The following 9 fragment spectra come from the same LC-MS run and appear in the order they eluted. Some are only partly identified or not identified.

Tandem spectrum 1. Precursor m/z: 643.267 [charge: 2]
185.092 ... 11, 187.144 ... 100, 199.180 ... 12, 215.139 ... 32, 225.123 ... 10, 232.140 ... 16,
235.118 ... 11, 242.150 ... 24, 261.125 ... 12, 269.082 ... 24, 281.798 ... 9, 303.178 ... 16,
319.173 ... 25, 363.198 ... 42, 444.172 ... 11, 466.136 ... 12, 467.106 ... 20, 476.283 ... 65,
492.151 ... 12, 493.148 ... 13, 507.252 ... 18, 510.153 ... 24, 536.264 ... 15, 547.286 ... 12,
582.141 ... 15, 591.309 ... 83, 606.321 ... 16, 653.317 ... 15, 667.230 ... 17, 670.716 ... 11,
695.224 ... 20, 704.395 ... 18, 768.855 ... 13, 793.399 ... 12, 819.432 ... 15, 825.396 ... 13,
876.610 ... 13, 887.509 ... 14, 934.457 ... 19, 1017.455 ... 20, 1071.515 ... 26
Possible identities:
* LQDGDIDISTR plus an iron(III) ion in place of three protons (+52.911 Da), site not determined [0.90]
Measured neutral mass: 1284.519 Da
Fragment ions:
363.20	y3 +STR
476.28	y4 +I
591.31	y5 +D
704.40	y6 +I
242.15	b2 +LQ
467.11	b4 +D[Cation:Fe]G
582.14	b5 +D
695.22	b6 +I
225.12	b2-17
667.23	a6

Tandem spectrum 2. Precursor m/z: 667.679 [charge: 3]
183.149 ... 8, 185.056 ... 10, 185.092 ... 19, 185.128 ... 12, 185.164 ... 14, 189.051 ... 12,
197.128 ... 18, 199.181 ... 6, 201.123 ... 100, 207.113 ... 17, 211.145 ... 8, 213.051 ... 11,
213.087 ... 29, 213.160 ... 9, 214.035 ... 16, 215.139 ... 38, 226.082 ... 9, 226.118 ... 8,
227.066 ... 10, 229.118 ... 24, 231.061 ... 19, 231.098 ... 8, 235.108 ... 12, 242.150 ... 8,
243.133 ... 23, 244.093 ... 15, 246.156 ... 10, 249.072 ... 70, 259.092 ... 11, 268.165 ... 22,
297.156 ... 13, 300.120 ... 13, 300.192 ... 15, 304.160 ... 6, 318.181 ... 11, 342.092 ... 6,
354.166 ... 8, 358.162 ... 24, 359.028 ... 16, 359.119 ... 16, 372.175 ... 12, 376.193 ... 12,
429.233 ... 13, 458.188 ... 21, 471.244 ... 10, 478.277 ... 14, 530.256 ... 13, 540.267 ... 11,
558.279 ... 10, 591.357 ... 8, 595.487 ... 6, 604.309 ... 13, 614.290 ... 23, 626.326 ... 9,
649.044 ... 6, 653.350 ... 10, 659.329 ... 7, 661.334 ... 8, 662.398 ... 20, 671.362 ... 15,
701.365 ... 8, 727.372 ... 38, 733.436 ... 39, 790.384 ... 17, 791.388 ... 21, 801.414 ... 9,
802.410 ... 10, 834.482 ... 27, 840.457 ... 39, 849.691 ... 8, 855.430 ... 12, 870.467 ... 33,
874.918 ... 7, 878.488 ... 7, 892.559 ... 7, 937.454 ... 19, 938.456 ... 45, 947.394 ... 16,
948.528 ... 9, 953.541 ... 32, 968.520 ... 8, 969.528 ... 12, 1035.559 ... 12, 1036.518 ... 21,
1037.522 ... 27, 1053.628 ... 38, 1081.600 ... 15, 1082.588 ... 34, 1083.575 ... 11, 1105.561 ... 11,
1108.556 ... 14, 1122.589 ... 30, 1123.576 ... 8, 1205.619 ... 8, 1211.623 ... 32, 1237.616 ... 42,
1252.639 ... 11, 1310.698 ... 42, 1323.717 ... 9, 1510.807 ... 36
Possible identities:
* TVVEEIILRPTSGDIQDD as its M+1 isotope [0.90]
Explained intensity: 25%; Cleavages seen: 8 of 17; Measured neutral mass: 2000.015 Da (M+1 peak)
Fragment ions:
249.07	y2 +DD
947.39	y9
201.12	b2 +TV
300.19	b3 +V
429.23	b4 +E
558.28	b5 +E
671.36	b6 +I
1053.63	b9 +ILR
1510.81	b14
231.06	y2-18
359.12	y3-18
540.27	b5-18
653.35	b6-18
661.33	precursor-18^3
354.17	internal EEI-18
358.16	internal VEE
372.18	internal EEI
458.19	internal PTSGD
471.24	internal VEEI

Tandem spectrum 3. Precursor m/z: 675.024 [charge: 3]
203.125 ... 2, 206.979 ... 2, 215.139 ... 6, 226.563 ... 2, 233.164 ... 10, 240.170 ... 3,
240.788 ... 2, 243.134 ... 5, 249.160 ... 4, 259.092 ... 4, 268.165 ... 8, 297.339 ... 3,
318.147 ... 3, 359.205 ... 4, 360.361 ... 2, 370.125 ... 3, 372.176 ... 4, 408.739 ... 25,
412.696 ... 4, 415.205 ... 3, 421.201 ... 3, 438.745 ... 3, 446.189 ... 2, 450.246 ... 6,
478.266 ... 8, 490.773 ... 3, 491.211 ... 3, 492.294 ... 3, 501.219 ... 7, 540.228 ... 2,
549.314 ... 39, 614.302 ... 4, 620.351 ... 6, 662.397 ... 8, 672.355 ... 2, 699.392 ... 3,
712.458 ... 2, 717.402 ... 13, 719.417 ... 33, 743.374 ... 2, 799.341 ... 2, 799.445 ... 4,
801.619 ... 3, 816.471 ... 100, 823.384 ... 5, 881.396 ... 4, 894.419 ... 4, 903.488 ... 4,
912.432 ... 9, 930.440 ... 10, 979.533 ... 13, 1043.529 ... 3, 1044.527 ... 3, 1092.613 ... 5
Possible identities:
* IEEELGSTALYPGIGAFRV as its M+1 isotope [0.99]
Explained intensity: 70%; Cleavages seen: 11 of 18; Measured neutral mass: 2022.050 Da (M+1 peak)
Fragment ions:
492.29	y4
549.31	y5 +G
662.40	y6 +I
719.42	y7 +G
816.47	y8 +P
408.74	y8^2
979.53	y9 +Y
1092.61	y10 +L
243.13	b2 +IE
372.18	b3 +E
501.22	b4 +E
614.30	b5 +L
930.44	b9
1043.53	b10 +L
799.45	y8-17
912.43	b9-18
215.14	a2
259.09	internal EE
268.17	internal PGI
318.15	internal YPG
1044.53	b10 iso1

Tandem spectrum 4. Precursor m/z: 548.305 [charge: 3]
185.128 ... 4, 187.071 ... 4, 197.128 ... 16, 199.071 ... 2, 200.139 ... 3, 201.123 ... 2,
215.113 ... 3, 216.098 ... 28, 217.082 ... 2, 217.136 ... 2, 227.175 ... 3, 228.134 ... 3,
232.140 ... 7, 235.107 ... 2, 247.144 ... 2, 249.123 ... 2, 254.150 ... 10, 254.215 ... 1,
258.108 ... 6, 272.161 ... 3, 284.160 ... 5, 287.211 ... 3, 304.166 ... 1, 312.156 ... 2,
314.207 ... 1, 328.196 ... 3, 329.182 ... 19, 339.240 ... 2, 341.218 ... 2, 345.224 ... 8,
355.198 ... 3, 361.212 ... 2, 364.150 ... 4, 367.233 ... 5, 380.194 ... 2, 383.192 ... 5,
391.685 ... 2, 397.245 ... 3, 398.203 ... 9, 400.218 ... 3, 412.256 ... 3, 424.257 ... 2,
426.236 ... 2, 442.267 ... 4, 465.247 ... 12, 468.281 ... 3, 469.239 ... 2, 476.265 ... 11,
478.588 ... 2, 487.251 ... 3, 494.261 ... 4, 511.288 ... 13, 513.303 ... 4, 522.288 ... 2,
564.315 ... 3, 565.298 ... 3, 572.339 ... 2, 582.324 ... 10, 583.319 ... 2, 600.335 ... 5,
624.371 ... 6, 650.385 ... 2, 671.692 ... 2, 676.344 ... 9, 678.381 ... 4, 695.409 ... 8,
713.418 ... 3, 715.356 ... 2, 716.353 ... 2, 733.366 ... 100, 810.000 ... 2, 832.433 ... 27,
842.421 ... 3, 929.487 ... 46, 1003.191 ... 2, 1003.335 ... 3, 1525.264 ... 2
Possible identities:
* TNILASIPVGEAMLGR as its M+1 isotope [0.99]
Explained intensity: 78%; Cleavages seen: 12 of 15; Measured neutral mass: 1641.893 Da (M+1 peak)
Fragment ions:
232.14	y2 +GR
345.22	y3 +L
476.27	y4 +M
676.34	y6 +EA
733.37	y7 +G
832.43	y8 +V
929.49	y9 +P
465.25	y9^2
216.10	b2 +TN
329.18	b3 +I
442.27	b4 +L
513.30	b5 +A
600.34	b6 +S
713.42	b7 +I
215.11	y2-17
328.20	y3-17
715.36	y7-18
199.07	b2-17
312.16	b3-17
424.26	b4-18
582.32	b6-18
695.41	b7-18
572.34	a6
185.13	internal LA
187.07	internal GE
197.13	internal PV
200.14	internal NI-28
201.12	internal SI
227.18	internal IL
228.13	internal NI
254.15	internal PVG
258.11	internal GEA
272.16	internal LAS
341.22	internal NIL
367.23	internal IPVG
383.19	internal PVGE
397.25	internal SIPV
412.26	internal NILA
716.35	y7-18 iso1

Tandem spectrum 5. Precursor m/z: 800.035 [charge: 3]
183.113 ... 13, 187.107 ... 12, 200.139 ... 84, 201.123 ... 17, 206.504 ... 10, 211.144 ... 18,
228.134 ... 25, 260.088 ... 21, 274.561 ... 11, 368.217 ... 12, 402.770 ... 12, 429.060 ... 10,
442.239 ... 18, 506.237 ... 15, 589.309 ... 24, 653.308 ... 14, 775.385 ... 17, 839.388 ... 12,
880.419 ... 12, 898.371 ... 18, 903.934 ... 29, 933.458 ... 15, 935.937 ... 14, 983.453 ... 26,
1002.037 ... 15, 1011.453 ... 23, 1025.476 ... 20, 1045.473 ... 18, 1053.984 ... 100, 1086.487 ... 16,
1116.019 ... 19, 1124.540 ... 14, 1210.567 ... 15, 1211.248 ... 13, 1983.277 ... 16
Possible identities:
* NIGQDYANLIYNGTWFSPM[Oxidation]R, carrying a sodium ion in place of a proton (+21.982 Da) at an undetermined site [0.40]
Measured neutral mass: 2397.083 Da
Fragment ions:
506.24	y4
653.31	y5 +F
839.39	y6 +W
228.13	b2 +NI
898.37	b8
1011.45	b9 +L
1124.54	b10 +I
442.24	y4-64
589.31	y5-64
775.39	y6-64
933.46	y8-64
1210.57	y10-64
200.14	a2
983.45	a9

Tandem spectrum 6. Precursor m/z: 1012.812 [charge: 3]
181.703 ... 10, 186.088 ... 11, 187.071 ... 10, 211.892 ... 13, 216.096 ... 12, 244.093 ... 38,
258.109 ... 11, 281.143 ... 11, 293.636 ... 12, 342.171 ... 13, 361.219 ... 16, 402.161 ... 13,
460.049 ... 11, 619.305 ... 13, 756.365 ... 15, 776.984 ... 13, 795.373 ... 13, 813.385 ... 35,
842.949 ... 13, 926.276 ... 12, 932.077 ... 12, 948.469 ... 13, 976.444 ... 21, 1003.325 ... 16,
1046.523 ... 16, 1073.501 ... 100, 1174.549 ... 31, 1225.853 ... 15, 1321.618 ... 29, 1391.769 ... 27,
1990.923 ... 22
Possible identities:
* GGELFSLFGHPSEGGELFTPYGHSVEER as its M+1 isotope [0.90]
Explained intensity: 57%; Cleavages seen: 9 of 27; Measured neutral mass: 3035.414 Da (M+1 peak)
Fragment ions:
619.31	y5
756.37	y6 +H
813.39	y7 +G
976.44	y8 +Y
1073.50	y9 +P
1174.55	y10 +T
1321.62	y11 +F
1990.92	y18
244.09	b3 +GGE
795.37	y7-18
216.10	a3
187.07	internal GE

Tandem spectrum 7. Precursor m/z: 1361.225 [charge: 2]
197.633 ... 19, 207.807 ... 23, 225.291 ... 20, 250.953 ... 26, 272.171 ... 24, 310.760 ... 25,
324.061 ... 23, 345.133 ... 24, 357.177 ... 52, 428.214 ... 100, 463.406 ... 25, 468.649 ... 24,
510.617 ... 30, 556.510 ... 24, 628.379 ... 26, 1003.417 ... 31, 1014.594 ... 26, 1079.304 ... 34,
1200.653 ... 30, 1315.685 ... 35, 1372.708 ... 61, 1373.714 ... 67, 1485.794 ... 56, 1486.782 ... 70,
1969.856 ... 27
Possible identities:
* DLQAIAPEGVQILGDADTSVVSVVAPR as its M+1 isotope [0.90]
Explained intensity: 53%; Cleavages seen: 9 of 26; Measured neutral mass: 2720.435 Da (M+1 peak)
Fragment ions:
272.17	y2 +PR
628.38	y6
1014.59	y10
1200.65	y12 +AD
1315.69	y13 +D
1372.71	y14 +G
1485.79	y15 +L
357.18	b3 +DLQ
428.21	b4 +A
1373.71	y14 iso1

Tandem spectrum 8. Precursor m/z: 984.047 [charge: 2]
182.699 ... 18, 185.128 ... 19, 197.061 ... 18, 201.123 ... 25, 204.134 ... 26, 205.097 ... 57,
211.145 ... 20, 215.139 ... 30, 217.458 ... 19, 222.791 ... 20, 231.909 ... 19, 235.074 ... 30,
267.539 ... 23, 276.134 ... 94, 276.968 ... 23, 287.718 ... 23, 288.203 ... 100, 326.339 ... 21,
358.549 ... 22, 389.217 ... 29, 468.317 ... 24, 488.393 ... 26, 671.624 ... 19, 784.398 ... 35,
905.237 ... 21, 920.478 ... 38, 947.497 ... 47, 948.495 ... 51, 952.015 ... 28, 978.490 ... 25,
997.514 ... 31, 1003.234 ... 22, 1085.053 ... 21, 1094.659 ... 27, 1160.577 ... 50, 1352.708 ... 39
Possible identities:
* GFALLLFEKPFAGINGSGK as its M+1 isotope [0.60]
Measured neutral mass: 1966.079 Da (M+1 peak)
Fragment ions:
204.13	y2 +GK
947.50	y10
205.10	b2 +GF
276.13	b3 +A
389.22	b4 +L
948.50	y10 iso1

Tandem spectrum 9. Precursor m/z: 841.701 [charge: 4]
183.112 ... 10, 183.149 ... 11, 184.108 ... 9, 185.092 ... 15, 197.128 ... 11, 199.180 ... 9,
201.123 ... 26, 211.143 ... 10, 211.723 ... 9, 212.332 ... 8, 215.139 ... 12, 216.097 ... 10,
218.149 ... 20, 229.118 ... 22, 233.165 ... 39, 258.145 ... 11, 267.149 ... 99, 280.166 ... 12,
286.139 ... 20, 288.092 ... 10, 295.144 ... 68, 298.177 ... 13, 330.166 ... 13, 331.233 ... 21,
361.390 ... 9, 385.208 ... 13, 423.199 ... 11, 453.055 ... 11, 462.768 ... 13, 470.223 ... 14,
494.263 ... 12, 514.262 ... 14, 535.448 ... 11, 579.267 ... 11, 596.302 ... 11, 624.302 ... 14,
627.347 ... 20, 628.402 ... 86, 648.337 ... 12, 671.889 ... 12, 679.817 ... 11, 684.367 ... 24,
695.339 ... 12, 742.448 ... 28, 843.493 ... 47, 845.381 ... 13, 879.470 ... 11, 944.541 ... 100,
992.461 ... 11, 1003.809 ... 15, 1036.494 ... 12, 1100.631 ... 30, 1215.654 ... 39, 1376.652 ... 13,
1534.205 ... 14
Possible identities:
* FFIDTASLDEIKAANELGVLDGVTTNPSLIAK as its M+1 isotope [0.90]
Explained intensity: 63%; Cleavages seen: 11 of 31; Measured neutral mass: 3362.775 Da (M+1 peak)
Fragment ions:
218.15	y2 +AK
331.23	y3 +I
628.40	y6 +PSL
742.45	y7 +N
843.49	y8 +T
944.54	y9 +T
1100.63	y11 +GV
1215.65	y12 +D
295.14	b2 +FF
624.30	b5 +IDT
695.34	b6 +A
201.12	y2-17
267.15	a2
185.09	internal PS
216.10	internal TN
229.12	internal ID
258.15	internal GVT
280.17	internal PSL-18
286.14	internal LDG
298.18	internal PSL
330.17	internal IDT
385.21	internal GVLD

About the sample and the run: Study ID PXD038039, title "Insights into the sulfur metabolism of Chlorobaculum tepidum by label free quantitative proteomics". Source species: Chlorobaculum tepidum TLS. Experimental condition: material: whole cell lysate; time: 40 hours post incubation. Digestion was done with trypsin. The peptide ions were fragmented by HCD.